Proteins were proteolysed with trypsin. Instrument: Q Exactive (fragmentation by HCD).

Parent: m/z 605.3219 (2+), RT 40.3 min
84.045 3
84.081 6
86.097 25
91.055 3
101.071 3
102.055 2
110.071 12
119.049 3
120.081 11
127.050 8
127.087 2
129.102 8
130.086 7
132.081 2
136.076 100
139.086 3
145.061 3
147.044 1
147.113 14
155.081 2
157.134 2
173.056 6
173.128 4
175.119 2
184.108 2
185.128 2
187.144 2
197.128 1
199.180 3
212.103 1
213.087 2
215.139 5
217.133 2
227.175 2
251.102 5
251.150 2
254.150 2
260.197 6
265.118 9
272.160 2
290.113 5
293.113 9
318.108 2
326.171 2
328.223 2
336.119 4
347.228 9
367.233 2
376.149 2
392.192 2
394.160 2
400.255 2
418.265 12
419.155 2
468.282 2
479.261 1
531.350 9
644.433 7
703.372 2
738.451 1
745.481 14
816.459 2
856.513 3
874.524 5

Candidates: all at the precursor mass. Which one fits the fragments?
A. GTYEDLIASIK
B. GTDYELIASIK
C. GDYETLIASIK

C
Per candidate, the matched b and y ions number 6 for A, 6 for B and 10 for C.

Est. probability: 99%
Peak assignments: 147.113 is y1 +K | 260.197 is y2 +I | 347.228 is y3 +S | 418.265 is y4 +A | 531.350 is y5 +I | 644.433 is y6 +L | 745.481 is y7 +T | 874.524 is y8 +E | 173.056 is b2 +GD | 336.119 is b3 +Y | 129.102 is y1-18 | 130.086 is y1-17 | 400.255 is y4-18 | 856.513 is y8-18 | 318.108 is b3-18 | 145.061 is a2 | 157.134 is IA-28 internal | 185.128 is IA internal | 187.144 is TL-28 internal | 197.128 is TL-18 internal | 199.180 is LI-28 internal | 215.139 is TL internal | 227.175 is LI internal | 254.150 is IAS-18 internal | 265.118 is YE-28 internal | 272.160 is IAS internal | 293.113 is YE internal | 328.223 is TLI internal | 376.149 is YET-18 internal | 394.160 is YET internal | 84.045 is E-18 immonium | 84.081 is K-17 immonium | 86.097 is L/I immonium | 102.055 is E immonium | 136.076 is Y immonium